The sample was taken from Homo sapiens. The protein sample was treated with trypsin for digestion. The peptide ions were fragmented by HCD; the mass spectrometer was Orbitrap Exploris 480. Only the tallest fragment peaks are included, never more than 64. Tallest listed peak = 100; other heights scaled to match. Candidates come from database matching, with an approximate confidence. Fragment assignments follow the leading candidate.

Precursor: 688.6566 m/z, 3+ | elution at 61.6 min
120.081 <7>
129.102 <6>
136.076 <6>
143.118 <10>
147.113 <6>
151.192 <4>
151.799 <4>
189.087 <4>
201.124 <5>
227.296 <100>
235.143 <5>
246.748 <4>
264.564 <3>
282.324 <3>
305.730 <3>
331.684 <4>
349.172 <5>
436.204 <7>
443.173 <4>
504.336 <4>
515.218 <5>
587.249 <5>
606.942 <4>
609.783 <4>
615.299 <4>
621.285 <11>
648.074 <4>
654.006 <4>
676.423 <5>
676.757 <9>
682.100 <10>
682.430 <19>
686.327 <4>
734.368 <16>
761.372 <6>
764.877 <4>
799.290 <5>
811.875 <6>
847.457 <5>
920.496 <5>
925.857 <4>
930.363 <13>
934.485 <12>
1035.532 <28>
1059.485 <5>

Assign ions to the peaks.
129.10 [y1-H2O]; 147.11 [y1]; 349.17 [y3]; 436.20 [y4]; 587.25 [b5]; 621.29 [y6]; 734.37 [y7]; 799.29 [b7-NH3]; 847.46 [y8]; 930.36 [b8]; 934.49 [y9]; 1035.53 [y10]

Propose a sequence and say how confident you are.
NM[+15.9949]DPLNDNVTSLLNASSDK (0.99)

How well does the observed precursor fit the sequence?
Since the calculated m/z is 688.6565, the error works out to +0.1 ppm.

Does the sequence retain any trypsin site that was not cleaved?
No site was missed.

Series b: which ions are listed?
b5 and b8.